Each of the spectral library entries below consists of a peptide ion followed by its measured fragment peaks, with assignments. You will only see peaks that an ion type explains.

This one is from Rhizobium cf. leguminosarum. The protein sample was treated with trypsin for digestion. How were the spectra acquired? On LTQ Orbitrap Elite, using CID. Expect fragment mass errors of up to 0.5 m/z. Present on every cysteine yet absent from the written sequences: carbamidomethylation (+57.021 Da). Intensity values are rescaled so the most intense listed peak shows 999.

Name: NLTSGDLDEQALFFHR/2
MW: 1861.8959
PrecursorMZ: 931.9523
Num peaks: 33
312.01 201 y2 or b3-NH3
459.16 663 y3
606.20 999 y4
607.24 322 y4 isotope
638.24 157 y10 2+
719.30 388 y5
720.34 165 y5 isotope
724.29 204 y12 2+
767.79 191 y13 2+
790.38 532 y6
791.37 209 y6 isotope
809.30 258 y14-H2O 2+
816.29 209 b8
818.33 953 y14 2+
918.43 440 y7
919.43 213 y7 isotope
922.93 381 precursor-H2O 2+
1047.52 841 y8
1048.46 495 y8 isotope
1127.48 211 b11-NH3
1144.44 168 b11
1162.52 644 y9
1163.44 403 y9 isotope
1240.51 143 b12-NH3
1257.62 251 b12 or y10-H2O
1275.63 720 y10
1276.62 310 y10 isotope
1447.71 349 y12
1448.74 214 y12 isotope
1534.73 404 y13
1535.75 426 y13 isotope
1635.74 218 y14
1688.81 180 b15
Estimated probability: 99%

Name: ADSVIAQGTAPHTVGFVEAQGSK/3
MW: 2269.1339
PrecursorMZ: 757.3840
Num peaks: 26
355.05 107 b4-H2O
373.08 49 b4
468.15 62 b5-H2O
486.18 125 b5
539.19 62 b6-H2O
557.18 70 b6
630.40 80 y12 2+
668.28 45 b7-NH3
674.83 42 b14 2+
679.27 330 y13 2+
685.20 79 b7
686.36 41 b7 isotope
714.86 491 y14 2+
725.25 60 b8-NH3
793.85 534 y16 2+
825.38 122 b9-H2O
826.39 79 b9-H2O isotope
843.34 137 b9
844.44 65 b9 isotope
857.45 256 y17 2+
884.18 99 y18-H2O 2+
893.38 999 y18 2+
914.40 63 b10
922.46 102 y9
949.45 538 y19 2+
1043.02 116 y21 2+
Estimated probability: 99%

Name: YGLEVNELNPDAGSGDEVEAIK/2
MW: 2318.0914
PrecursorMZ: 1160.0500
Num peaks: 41
688.33 31 y6
787.30 34 b7-H2O
788.34 70 b7-NH3
805.33 32 b7
860.37 48 y8
861.34 26 y8 isotope
900.36 32 b8-H2O
901.37 64 b8-NH3
918.37 66 b8
919.43 41 b8 isotope
947.44 39 y9
948.43 29 y9 isotope
1004.50 185 y10
1014.45 48 b9-H2O
1015.45 209 b9-NH3
1032.52 148 b9
1033.50 52 b9 isotope
1075.52 139 y11
1076.53 79 y11 isotope
1190.61 67 y12
1191.53 34 y12 isotope
1244.47 76 b11
1269.65 72 y13-H2O
1287.63 999 y13
1288.62 509 y13 isotope
1298.59 31 b12-NH3
1315.56 60 b12
1316.51 29 b12 isotope
1384.57 42 y14-NH3
1401.70 361 y14
1402.68 184 y14 isotope
1459.63 27 b14
1514.73 190 y15
1631.66 30 b16
1643.90 30 y16
1644.80 29 y16 isotope
1757.81 98 y17
1758.82 35 y17 isotope
1760.74 25 b17
1859.91 27 b18
1860.84 27 b18 isotope
Estimated probability: 99%

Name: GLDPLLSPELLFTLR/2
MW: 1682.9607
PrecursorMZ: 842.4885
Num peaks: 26
389.02 34 y3
468.12 45 a5
496.11 73 b5
536.16 74 y4
581.23 30 a6
609.18 438 b6
649.21 43 y5
678.17 45 b7-H2O
690.77 107 y12-H2O 2+
696.21 381 b7
699.77 823 y12 2+
757.28 141 y13 2+
833.45 20 precursor-H2O 2+
988.46 660 y8
989.34 44 y8 isotope
1035.35 33 b10
1058.41 61 y9-NH3
1075.45 999 y9
1076.46 74 y9 isotope
1148.47 66 b11
1188.54 211 y10
1189.47 28 y10 isotope
1295.61 36 b12
1301.66 36 y11
1398.66 36 y12
1509.81 21 b14
Estimated probability: 99%

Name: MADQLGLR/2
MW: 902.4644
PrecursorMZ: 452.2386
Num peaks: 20
174.86 452 a2 or y1
202.85 388 b2
287.99 147 y2
317.98 192 b3
345.04 839 y3
428.01 99 b4-H2O
443.03 633 precursor-H2O 2+
458.18 420 y4
459.18 80 y4 isotope
531.17 128 a5
542.02 95 b5-NH3
559.10 307 b5
560.12 95 b5 isotope
586.26 251 y5
587.17 87 y5 isotope
701.27 999 y6
702.23 402 y6 isotope
729.28 77 b7
755.32 70 y7-NH3
772.30 529 y7
Estimated probability: 99%

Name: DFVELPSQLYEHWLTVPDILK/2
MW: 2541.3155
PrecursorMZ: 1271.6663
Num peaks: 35
491.08 90 b4
585.20 647 y5
684.32 136 y6
785.49 127 y7
898.51 180 y8
969.99 628 y16 2+
1026.45 309 y17 2+
1082.00 100 y18-H2O 2+
1084.63 177 y9
1085.46 94 y9 isotope
1140.57 97 y19 2+
1214.13 219 y20 2+
1221.62 201 y10
1222.69 78 y10 isotope
1350.65 114 y11
1351.70 118 y11 isotope
1458.68 140 b12
1459.73 74 b12 isotope
1513.79 255 y12
1514.72 234 y12 isotope
1626.88 118 y13
1644.76 206 b13
1645.74 119 b13 isotope
1757.76 291 b14
1758.82 166 b14 isotope
1841.91 105 y15
1842.91 82 y15 isotope
1858.94 140 b15
1859.78 98 b15 isotope
1921.95 88 y16-NH3
1938.99 742 y16
1939.97 999 b16-H2O
1940.86 541 b16-H2O isotope
1957.98 479 b16
1958.92 411 b16 isotope
Estimated probability: 99%